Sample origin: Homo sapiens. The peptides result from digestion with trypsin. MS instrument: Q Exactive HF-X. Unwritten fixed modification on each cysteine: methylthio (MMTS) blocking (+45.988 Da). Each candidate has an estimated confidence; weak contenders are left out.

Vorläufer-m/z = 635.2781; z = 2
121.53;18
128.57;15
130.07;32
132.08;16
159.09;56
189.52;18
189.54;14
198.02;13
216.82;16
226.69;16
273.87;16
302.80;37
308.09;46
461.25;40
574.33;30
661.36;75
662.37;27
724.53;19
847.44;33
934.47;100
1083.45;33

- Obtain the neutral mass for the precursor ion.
  Taking the proton mass 1.00728 off the m/z and then multiplying by 2 gives 1268.542 Da.

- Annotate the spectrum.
  461.25 = y4; 574.33 = y5 +L; 661.36 = y6 +S; 847.44 = y7 +W; 934.47 = y8 +S; 1083.45 = y9 +C; 308.09 = a2; 159.09 = immonium W

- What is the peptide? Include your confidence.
  WCSWSLSQAR
Confidence: very strong

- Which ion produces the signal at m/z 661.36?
  At m/z 661.36: y6, corresponding to the last 6 residues (SLSQAR), charge 1+.

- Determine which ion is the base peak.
  m/z 934.47 is labelled y8, which refers to the last 8 residues (SWSLSQAR), charge 1+.